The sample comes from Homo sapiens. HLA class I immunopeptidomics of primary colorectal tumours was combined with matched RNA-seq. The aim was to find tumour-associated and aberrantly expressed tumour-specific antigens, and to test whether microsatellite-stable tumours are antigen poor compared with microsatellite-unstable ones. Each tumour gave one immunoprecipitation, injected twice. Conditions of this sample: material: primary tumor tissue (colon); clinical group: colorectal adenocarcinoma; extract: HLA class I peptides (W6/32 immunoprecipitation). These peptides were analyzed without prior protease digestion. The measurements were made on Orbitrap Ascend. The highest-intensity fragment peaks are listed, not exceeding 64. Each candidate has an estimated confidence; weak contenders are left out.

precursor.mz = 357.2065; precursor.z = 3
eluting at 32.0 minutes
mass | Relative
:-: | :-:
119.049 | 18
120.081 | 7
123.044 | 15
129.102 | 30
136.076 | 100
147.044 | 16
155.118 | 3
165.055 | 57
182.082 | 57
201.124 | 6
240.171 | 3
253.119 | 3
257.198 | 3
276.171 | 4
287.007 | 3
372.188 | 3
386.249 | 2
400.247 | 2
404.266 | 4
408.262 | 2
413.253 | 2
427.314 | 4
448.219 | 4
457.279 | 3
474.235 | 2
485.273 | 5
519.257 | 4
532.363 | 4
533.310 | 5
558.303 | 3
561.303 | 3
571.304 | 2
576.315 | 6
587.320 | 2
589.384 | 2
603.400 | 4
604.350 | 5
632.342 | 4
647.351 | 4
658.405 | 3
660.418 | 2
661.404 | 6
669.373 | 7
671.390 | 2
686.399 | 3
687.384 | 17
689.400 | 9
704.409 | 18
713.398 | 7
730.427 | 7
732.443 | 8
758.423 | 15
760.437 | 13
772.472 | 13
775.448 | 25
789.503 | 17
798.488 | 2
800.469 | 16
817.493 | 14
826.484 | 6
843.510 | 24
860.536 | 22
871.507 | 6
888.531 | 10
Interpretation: KKFKGDLAY, probability 0.99
PTMs: none
Elemental formula: C51H80N12O13
Calculated mass: 1068.5968 Da
Error: +0.8 ppm
Explained intensity: 51%
Backbone bonds with an ion: 7 of 8
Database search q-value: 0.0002
Precursor neutral mass: 1068.598 Da
Stretches of unproven order: none
Peak annotations: y1 182.082; y2 253.119; b2 257.198; b2²⁺ 129.102; b3 404.266; b4 532.363; b5 589.384; b6 704.409; b7 817.493; b8 888.531; b2-NH3 240.171; b6-H2O 686.399; b6-NH3 687.384; b7-NH3 800.469; b7-H2O²⁺ 400.247; b8-NH3 871.507; a7 789.503; a8 860.536; internal KF 276.171; internal FKGD 448.219; immonium F 120.081; immonium Y 136.076